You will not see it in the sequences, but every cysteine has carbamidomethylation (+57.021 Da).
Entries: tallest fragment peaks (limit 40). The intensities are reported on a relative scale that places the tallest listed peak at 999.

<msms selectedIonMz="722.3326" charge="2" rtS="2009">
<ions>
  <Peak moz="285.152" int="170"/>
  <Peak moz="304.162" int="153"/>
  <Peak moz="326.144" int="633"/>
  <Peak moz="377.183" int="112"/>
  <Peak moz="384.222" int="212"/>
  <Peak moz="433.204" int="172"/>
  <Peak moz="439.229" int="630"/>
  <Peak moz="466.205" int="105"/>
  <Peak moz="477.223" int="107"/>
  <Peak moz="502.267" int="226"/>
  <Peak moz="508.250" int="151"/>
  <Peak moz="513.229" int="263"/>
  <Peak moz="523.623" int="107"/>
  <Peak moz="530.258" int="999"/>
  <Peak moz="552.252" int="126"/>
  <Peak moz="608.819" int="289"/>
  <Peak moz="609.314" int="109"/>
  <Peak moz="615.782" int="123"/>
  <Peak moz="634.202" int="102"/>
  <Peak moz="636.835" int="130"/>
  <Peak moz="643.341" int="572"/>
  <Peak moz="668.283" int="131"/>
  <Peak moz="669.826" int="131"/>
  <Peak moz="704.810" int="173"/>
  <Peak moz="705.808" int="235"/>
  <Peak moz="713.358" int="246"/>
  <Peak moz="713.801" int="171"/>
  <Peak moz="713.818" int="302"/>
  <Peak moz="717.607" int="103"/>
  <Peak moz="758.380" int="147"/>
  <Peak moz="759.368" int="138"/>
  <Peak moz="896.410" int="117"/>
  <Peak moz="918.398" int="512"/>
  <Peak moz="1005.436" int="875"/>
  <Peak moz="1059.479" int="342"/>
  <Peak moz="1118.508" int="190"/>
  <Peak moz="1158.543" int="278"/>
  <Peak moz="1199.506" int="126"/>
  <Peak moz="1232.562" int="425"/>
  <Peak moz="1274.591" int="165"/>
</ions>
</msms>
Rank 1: PNNLSCDLPEER
Posterior probability: 99%
Chemical formula: C58H94N18O23S
Calculated monoisotopic mass: 1442.6460 Da
Precursor error: +3.2 ppm
Bond coverage: 8 of 11
Source protein: Kelch domain-containing protein 10 (KLHDC10, Q6PID8)
Position in protein: 249-260
Taxon: Homo sapiens
Fragment ions: 304.162 y2, 326.144 b3, 433.204 y3, 439.229 b4, 508.250 b5-H2O, 513.229 y4-NH3, 530.258 y4, 643.341 y5, 668.283 b6-H2O, 713.818 precursor-NH3 2+, 918.398 y7, 1005.436 y8, 1118.508 y9, 1232.562 y10

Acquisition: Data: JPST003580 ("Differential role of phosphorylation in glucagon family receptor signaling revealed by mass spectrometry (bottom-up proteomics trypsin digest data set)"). The sample was sourced from Homo sapiens. The digest was prepared with trypsin.